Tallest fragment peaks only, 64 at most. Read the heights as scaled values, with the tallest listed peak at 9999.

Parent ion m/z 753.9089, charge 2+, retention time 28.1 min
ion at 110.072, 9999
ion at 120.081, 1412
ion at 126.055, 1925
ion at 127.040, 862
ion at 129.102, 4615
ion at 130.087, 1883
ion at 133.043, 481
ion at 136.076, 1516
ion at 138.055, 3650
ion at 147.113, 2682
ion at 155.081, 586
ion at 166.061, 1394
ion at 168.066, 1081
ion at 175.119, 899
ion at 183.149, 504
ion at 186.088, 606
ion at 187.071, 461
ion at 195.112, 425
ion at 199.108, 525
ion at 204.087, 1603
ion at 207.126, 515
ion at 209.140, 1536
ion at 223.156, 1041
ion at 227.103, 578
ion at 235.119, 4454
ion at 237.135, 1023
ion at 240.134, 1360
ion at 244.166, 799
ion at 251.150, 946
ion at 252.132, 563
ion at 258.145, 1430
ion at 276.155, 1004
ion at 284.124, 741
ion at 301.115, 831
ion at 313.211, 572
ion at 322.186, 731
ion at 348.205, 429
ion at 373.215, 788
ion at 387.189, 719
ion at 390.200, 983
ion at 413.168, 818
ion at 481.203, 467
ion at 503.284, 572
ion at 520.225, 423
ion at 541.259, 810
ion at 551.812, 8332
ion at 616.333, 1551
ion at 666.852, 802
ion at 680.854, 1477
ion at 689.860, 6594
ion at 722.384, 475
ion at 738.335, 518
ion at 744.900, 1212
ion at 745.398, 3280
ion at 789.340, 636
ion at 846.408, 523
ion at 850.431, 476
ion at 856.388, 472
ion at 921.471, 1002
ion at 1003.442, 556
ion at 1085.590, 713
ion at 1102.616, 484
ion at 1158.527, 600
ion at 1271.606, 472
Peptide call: RRPFIVAFDEEK
Estimated probability: 99%
Not ruled out: none in contention
Mods: none
Formula: C69H107N19O19
Theoretical neutral mass: 1505.7991 Da
Backbone bonds with an ion: 6 of 11
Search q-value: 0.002
Protein: Protein disulfide-isomerase (M513_04105, A0A085NG06)
Peak labels:
120.081: imm F
129.102: y1-H2O
130.087: y1-NH3
147.113: y1
258.145: y2-H2O
276.155: y2
313.211: b2
387.189: y3-H2O
520.225: y4
551.812: b9^2
616.333: b10^2
666.852: y11-H2O^2
680.854: b11^2
738.335: y6
744.900: p-H2O^2
745.398: p-NH3^2
1085.590: b9-NH3
1102.616: b9

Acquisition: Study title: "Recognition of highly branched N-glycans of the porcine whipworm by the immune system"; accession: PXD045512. Sample organism: Trichuris suis. Protein cleavage by trypsin. Instrument: Q Exactive.